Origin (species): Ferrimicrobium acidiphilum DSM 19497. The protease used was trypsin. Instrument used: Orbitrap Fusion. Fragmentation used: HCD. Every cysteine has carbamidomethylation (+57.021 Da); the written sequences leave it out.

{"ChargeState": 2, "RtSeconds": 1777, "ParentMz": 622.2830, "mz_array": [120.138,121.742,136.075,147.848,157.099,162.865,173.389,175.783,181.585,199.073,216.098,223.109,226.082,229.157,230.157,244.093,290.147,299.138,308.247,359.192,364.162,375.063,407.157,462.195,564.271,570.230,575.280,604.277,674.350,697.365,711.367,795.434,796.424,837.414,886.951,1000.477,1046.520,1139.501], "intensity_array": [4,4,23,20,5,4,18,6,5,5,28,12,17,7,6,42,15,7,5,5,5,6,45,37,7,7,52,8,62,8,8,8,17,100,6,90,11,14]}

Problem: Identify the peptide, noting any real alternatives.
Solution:
#1 NEYYVLGDN(+0.98)R [0.99]

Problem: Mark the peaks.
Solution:
136.075: imm Y
216.098: a2+
226.082: b2-H2O+
244.093: b2+
290.147: y2+
407.157: b3+
462.195: y4+
575.280: y5+
674.350: y6+
837.414: y7+
1000.477: y8+

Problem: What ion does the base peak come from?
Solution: Assignment for m/z 837.414: y7+, i.e. the last 7 residues (YVLGDNR), charge 1+.